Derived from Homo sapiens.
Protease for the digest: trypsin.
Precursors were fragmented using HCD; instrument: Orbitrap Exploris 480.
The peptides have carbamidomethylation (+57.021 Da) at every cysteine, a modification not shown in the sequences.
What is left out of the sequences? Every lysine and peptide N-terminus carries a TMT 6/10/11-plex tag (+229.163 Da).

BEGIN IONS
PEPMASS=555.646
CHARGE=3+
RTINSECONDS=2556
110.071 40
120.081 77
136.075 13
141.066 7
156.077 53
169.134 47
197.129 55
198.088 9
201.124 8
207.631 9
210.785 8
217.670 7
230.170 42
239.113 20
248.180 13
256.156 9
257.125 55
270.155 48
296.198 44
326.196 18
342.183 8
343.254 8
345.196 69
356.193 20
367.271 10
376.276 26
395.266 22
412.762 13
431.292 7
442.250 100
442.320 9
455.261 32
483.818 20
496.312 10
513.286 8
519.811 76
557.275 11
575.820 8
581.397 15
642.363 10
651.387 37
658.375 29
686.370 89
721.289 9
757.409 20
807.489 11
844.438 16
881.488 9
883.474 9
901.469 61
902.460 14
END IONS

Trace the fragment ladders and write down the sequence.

Precursor (3+) at m/z 555.646: neutral mass 1663.916 Da.

The y ions, taken from the C-terminus, build up from water plus a proton (19.018):
y1 156.077: +137.059 = H
y2 257.125: +101.048 = T
y3 356.193: +99.068 = V
y4 455.261: +99.068 = V
y6 651.387: +196.126 = possibly P + V (order not shown)
Last y -> MH+ (whole peptide): 1013.54 = a stretch that the mass alone does not identify

The b series is read from the N-terminus and starts from a proton (1.007):
b1 345.196: +344.189 = D with the terminal +229.16
b2 442.250: +97.054 = P
b4 686.370: +244.120 = possibly F + P, or L/I + M (order not shown)
b5 757.409: +71.039 = A
b6 844.438: +87.029 = S
b7 901.469: +57.031 = G

b 901.469 plus y 651.387 differs from the neutral mass plus two protons by 113.07 = L/I

Sequence with mass gaps: DP[244.120]ASGL[196.126]VVTH. Read L as L or I.

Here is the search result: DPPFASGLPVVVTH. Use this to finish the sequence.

244.120 Da is PF, whose residues add up to 244.121.
196.126 Da is PV, whose residues add up to 196.121.
Calculated mass 1663.914 Da; observed 1663.916 Da.

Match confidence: 0.99
Peak annotations:
110.07,immonium H
120.08,immonium F
156.08,y1
169.13,internal-PV-CO
197.13,internal-PV
201.12,internal-VT
230.17,tag ion
239.11,y2-H2O
257.13,y2
296.20,internal-PVV
326.20,y6++
342.18,internal-PPF
345.20,b1
356.19,y3
395.27,internal-PVVV
442.25,b2
455.26,y4
496.31,internal-PVVVT
557.28,internal-PPFASG
651.39,y6
658.38,a4
686.37,b4
757.41,b5
844.44,b6
901.47,b7